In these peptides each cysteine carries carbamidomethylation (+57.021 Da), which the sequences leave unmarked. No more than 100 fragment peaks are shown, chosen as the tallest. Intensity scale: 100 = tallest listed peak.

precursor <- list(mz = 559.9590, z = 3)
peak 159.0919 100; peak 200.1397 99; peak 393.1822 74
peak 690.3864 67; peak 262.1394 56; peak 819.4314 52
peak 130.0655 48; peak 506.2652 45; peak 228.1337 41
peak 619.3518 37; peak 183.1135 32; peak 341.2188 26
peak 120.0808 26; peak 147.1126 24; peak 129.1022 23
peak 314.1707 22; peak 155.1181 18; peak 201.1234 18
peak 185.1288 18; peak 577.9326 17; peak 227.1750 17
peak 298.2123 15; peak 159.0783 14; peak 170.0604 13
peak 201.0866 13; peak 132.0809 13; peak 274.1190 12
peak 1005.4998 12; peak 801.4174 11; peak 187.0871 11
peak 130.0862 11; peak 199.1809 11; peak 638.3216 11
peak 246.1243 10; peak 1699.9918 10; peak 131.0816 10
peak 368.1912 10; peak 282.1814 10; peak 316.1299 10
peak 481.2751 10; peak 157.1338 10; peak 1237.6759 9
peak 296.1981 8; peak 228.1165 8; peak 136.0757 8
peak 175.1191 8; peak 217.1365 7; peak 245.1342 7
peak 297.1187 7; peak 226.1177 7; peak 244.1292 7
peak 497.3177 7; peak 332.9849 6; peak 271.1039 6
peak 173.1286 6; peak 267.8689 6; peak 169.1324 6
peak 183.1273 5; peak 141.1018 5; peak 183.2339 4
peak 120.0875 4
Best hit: NLLSASSWEALLMDK
Confidence in the match: 99%
Close rivals: -
PTMs: none; Molecular formula: C74H120N18O24S; Intensity explained: 76%; Cleavages seen: 10 of 14; Neutral mass: 1676.855 Da; Stretches of unproven order: N1-L2, S4-S7
Annotation: 129.1022: y1-H2O | 130.0862: y1-NH3 | 131.0816: internal-SA-CO | 147.1126: y1 | 157.1338: internal-AL-CO | 159.0783: internal-SA | 159.0919: imm(W) | 173.1286: internal-LS-CO | 183.1135: internal-LS-H2O | 185.1288: internal-AL | 199.1809: internal-LL-CO | 200.1397: a2 | 201.0866: internal-EA | 201.1234: internal-LS | 217.1365: internal-LM-CO | 227.1750: internal-LL | 228.1337: b2 | 244.1292: y2-H2O | 245.1342: internal-LM | 246.1243: internal-SW-CO | 262.1394: y2 | 274.1190: internal-SW | 298.2123: internal-ALL | 314.1707: internal-EAL | 316.1299: internal-WE | 341.2188: b3 | 393.1822: y3 | 481.2751: b5-H2O | 506.2652: y4 | 619.3518: y5 | 690.3864: y6 | 801.4174: y7-H2O | 819.4314: y7 | 1005.4998: y8

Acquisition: Proteins were digested with trypsin. These are HCD spectra.